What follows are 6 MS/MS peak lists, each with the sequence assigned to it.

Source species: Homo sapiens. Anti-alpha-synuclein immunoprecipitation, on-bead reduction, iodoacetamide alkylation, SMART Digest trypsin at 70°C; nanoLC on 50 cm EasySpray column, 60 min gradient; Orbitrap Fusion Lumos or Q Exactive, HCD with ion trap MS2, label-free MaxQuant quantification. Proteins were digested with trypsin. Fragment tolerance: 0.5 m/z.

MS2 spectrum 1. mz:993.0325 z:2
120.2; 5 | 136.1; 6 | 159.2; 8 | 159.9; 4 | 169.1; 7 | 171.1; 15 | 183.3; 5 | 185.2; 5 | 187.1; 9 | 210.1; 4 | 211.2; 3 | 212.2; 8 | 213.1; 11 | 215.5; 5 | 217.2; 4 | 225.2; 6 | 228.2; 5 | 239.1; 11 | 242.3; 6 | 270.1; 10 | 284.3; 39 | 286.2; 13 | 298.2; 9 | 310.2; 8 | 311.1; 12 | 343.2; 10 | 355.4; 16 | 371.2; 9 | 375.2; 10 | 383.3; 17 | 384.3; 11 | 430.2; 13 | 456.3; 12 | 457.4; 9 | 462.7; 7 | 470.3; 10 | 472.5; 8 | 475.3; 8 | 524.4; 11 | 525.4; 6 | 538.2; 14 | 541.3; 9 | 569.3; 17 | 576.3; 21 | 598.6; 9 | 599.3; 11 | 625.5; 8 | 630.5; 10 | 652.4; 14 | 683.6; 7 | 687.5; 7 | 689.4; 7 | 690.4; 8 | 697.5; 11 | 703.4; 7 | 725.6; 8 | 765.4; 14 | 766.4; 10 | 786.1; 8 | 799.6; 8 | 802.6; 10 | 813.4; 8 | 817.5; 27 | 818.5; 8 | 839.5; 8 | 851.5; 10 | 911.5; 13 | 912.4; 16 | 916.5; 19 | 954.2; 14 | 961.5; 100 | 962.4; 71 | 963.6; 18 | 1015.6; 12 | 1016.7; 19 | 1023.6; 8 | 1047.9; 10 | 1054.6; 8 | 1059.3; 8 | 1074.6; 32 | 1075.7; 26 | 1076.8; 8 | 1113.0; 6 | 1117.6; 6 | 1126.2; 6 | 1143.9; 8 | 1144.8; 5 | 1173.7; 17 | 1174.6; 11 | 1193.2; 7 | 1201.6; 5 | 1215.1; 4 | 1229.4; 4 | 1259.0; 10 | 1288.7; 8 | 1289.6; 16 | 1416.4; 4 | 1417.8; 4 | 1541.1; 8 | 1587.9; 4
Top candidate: LGIVWQDVLPVNIYC[+125.0477]K
ID confidence: 90%
Peak assignments: 375.2 -> y(2) +C[+125.0477]K, 538.2 -> y(3) +Y, 765.4 -> y(5) +NI, 961.5 -> y(7) +PV, 1074.6 -> y(8) +L, 1173.7 -> y(9) +V, 1288.7 -> y(10) +D, 851.5 -> y(13)^2 +VWQ, 171.1 -> b(2) +LG, 284.3 -> b(3) +I, 383.3 -> b(4) +V, 569.3 -> b(5) +W, 697.5 -> b(6) +Q, 911.5 -> b(8) +DV, 541.3 -> a(5), 136.1 -> immonium Y, 159.2 -> immonium W, 962.4 -> y(7) M+1, 1075.7 -> y(8) M+1, 1174.6 -> y(9) M+1

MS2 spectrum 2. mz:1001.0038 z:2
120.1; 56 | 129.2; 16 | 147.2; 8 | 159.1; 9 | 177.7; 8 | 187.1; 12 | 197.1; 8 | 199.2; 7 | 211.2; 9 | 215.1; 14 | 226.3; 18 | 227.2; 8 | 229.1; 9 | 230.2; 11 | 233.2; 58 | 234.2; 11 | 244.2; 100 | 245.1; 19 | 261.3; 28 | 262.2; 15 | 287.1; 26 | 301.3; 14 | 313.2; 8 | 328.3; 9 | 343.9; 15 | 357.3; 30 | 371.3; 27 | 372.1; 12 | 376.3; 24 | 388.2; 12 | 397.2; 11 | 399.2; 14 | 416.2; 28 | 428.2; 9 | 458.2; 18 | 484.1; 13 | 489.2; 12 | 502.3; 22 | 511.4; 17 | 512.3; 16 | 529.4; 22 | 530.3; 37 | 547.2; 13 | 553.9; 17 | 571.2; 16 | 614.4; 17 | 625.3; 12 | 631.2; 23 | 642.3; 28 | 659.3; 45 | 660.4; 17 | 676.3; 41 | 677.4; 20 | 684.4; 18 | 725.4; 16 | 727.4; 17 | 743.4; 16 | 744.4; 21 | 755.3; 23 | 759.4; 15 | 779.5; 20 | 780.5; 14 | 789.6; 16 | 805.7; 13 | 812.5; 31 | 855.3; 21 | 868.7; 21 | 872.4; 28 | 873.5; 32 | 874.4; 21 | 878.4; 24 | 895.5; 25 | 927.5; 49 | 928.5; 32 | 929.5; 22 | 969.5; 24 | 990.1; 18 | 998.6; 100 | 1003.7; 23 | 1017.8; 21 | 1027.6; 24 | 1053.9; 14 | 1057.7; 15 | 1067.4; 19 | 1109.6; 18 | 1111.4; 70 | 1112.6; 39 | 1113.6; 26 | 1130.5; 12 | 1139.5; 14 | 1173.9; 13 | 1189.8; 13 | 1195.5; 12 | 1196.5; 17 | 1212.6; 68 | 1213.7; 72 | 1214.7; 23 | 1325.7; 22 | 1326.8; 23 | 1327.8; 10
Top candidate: FLDGNELTLADC[+125.0477]NLLPK
ID confidence: 90%
Peak assignments: 147.2 -> y(1) +K, 244.2 -> y(2) +P, 357.3 -> y(3) +L, 812.5 -> y(6) +C[+125.0477]NL, 927.5 -> y(7) +D, 998.6 -> y(8) +A, 1111.4 -> y(9) +L, 1212.6 -> y(10) +T, 1325.7 -> y(11) +L, 261.3 -> b(2) +FL, 376.3 -> b(3) +D, 547.2 -> b(5) +GN, 676.3 -> b(6) +E, 789.6 -> b(7) +L, 1003.7 -> b(9) +TL, 129.2 -> y(1)-H2O, 530.3 -> b(5)-NH3, 659.3 -> b(6)-NH3, 872.4 -> b(8)-H2O, 873.5 -> b(8)-NH3, 233.2 -> a(2), 660.4 -> b(6)-NH3 M+1, 677.4 -> b(6) M+1, 874.4 -> b(8)-NH3 M+1, 928.5 -> y(7) M+1, 1112.6 -> y(9) M+1

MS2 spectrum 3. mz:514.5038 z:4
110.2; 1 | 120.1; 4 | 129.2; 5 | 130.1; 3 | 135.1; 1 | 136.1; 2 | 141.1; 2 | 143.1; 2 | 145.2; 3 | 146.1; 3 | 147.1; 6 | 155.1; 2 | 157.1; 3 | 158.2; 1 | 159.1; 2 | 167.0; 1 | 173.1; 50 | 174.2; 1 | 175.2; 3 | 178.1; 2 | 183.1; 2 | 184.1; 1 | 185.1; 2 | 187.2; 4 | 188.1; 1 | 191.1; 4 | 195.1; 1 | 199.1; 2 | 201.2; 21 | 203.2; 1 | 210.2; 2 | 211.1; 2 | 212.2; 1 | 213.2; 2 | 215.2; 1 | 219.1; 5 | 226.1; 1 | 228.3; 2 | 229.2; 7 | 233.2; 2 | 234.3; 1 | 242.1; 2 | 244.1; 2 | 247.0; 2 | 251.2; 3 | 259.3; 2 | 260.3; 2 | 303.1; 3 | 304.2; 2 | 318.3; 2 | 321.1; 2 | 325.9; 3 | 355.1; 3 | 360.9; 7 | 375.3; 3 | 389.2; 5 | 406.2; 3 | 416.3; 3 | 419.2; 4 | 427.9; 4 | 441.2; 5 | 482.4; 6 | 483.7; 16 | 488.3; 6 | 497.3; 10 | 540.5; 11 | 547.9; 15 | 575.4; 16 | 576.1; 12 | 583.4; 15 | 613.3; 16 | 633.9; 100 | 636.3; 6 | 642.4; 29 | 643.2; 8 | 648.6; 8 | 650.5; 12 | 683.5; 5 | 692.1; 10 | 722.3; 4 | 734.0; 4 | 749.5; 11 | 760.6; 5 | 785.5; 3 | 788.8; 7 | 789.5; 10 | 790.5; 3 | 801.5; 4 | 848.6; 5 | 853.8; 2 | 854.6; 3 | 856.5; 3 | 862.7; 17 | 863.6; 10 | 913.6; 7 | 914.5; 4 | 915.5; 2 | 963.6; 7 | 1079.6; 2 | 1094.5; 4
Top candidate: MSIFGHSMGGHGALIC[+125.0477]ALK
ID confidence: 90%
Peak assignments: 147.1 -> y(1) +K, 260.3 -> y(2) +L, 785.5 -> y(6), 856.5 -> y(7) +A, 913.6 -> y(8) +G, 648.6 -> y(12)^2, 692.1 -> y(13)^2 +S, 575.4 -> y(16)^3 +FGH, 613.3 -> y(17)^3 +I, 642.4 -> y(18)^3 +S, 219.1 -> b(2) +MS, 201.2 -> b(2)-H2O, 191.1 -> a(2), 862.7 -> y(16)^2 or b(16)^2, 120.1 -> immonium F, 914.5 -> y(8) M+1

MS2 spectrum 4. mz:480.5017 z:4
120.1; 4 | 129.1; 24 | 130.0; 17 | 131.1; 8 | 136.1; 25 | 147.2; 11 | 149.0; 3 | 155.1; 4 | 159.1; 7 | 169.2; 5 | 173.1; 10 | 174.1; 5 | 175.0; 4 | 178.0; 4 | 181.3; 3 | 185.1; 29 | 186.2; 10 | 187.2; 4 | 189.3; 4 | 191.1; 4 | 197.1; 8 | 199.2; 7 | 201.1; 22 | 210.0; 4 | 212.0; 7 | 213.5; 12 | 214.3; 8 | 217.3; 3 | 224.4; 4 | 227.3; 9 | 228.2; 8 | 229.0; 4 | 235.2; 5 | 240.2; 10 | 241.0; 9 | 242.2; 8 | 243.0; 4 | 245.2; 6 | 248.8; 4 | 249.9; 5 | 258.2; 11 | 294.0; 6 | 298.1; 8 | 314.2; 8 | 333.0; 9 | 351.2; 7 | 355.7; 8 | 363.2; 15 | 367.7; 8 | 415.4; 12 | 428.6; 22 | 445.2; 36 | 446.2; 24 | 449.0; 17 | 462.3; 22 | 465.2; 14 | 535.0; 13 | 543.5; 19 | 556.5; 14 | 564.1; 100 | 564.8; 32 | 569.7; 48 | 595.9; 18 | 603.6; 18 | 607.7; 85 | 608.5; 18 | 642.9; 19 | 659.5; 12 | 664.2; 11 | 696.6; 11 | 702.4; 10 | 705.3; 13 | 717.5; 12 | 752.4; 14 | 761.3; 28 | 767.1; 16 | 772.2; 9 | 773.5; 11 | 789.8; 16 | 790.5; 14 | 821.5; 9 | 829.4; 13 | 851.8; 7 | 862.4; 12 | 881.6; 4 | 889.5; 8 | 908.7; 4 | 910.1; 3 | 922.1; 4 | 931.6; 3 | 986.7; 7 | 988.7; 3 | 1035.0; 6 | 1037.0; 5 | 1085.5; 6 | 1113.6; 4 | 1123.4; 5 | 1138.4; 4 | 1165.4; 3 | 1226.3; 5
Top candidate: VLQC[+125.0477]HKPVHAEYLEK
ID confidence: 90%
Peak assignments: 147.2 -> y(1) +K, 752.4 -> y(6), 889.5 -> y(7) +H, 445.2 -> y(7)^2, 1085.5 -> y(9) +PV, 543.5 -> y(9)^2, 789.8 -> y(12)^2 +C[+125.0477]HK, 569.7 -> y(13)^3 +Q, 931.6 -> b(7), 129.1 -> y(1)-H2O, 258.2 -> y(2)-H2O, 185.1 -> a(2), 607.7 -> y(10)^2 or y(14)^3, 136.1 -> immonium Y

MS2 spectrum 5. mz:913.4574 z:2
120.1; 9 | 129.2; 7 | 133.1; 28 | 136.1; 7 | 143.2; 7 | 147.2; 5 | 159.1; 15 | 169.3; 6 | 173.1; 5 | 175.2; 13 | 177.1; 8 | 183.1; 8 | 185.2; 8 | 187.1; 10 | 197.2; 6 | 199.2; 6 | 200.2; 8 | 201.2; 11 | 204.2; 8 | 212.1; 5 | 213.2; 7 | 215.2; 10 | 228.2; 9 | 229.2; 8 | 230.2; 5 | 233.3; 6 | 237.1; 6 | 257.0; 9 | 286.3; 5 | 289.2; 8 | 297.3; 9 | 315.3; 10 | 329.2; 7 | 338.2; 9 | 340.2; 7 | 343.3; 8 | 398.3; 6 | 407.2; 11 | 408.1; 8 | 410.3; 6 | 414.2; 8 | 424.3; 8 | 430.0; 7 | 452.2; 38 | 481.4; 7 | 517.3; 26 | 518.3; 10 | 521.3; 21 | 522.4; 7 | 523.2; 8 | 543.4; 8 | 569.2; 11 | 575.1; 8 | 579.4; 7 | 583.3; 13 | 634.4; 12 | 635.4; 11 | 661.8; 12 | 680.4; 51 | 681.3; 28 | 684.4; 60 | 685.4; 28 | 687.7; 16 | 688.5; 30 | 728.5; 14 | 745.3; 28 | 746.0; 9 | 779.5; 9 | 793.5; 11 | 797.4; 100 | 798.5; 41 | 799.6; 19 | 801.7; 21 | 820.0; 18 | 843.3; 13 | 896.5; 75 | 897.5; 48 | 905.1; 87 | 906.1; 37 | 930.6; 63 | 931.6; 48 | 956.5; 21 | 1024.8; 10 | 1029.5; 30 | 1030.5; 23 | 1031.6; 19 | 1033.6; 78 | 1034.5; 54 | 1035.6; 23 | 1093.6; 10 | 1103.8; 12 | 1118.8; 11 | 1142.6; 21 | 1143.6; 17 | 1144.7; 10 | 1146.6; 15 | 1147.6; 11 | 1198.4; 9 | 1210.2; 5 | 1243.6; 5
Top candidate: [-17.0265]-QLLNC[+125.0477]LHVITMYNR
ID confidence: 90%
Peak assignments: 175.2 -> y(1) +R, 289.2 -> y(2) +N, 583.3 -> y(4) +MY, 684.4 -> y(5) +T, 797.4 -> y(6) +I, 896.5 -> y(7) +V, 1033.6 -> y(8) +H, 517.3 -> y(8)^2, 1146.6 -> y(9) +L, 338.2 -> b(3) +[-17.0265]-QLL, 680.4 -> b(5) +NC[+125.0477], 793.5 -> b(6) +L, 930.6 -> b(7) +H, 1029.5 -> b(8) +V, 1142.6 -> b(9) +I, 1243.6 -> b(10) +T, 779.5 -> y(6)-H2O, 197.2 -> a(2), 424.3 -> a(4), 452.2 -> y(3) or b(4), 136.1 -> immonium Y, 681.3 -> b(5) M+1, 685.4 -> y(5) M+1, 798.5 -> y(6) M+1, 897.5 -> y(7) M+1, 931.6 -> b(7) M+1, 1030.5 -> b(8) M+1, 1034.5 -> y(8) M+1, 1143.6 -> b(9) M+1, 1147.6 -> y(9) M+1

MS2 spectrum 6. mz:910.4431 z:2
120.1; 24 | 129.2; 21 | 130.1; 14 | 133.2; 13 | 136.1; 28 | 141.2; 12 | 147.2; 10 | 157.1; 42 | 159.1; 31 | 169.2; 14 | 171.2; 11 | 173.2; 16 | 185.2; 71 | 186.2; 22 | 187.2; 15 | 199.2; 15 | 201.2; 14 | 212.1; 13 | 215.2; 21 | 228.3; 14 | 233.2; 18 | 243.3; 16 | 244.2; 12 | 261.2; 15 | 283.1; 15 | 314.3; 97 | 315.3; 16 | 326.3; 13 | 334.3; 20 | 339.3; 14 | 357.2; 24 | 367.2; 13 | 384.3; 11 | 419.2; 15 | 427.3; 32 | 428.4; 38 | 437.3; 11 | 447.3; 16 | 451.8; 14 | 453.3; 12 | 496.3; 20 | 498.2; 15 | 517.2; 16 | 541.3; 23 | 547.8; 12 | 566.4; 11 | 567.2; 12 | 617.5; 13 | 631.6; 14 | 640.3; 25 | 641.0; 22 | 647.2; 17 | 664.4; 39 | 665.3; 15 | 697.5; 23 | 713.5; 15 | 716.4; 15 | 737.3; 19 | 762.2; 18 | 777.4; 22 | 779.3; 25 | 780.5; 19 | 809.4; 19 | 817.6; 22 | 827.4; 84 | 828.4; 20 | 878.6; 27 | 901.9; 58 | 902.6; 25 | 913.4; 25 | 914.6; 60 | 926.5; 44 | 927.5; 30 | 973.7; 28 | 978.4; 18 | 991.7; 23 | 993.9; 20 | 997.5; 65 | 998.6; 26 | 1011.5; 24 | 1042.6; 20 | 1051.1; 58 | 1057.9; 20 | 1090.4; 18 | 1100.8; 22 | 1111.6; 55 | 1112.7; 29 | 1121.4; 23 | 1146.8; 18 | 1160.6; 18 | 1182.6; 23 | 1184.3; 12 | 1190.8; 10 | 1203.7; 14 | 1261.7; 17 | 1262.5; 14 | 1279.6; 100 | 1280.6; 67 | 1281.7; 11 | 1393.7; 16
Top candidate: AIELNPANAVYFC[+125.0477]NR
ID confidence: 90%
Peak assignments: 517.2 -> y(3) +C[+125.0477]NR, 664.4 -> y(4) +F, 827.4 -> y(5) +Y, 926.5 -> y(6) +V, 997.5 -> y(7) +A, 1111.6 -> y(8) +N, 1182.6 -> y(9) +A, 1279.6 -> y(10) +P, 1393.7 -> y(11) +N, 697.5 -> y(11)^2, 185.2 -> b(2) +AI, 314.3 -> b(3) +E, 427.3 -> b(4) +L, 541.3 -> b(5) +N, 809.4 -> y(5)-H2O, 157.1 -> a(2) or y(1)-H2O, 901.9 -> prec-H2O^2, 120.1 -> immonium F, 136.1 -> immonium Y, 665.3 -> y(4) M+1, 828.4 -> y(5) M+1, 927.5 -> y(6) M+1, 998.6 -> y(7) M+1, 1112.7 -> y(8) M+1, 1280.6 -> y(10) M+1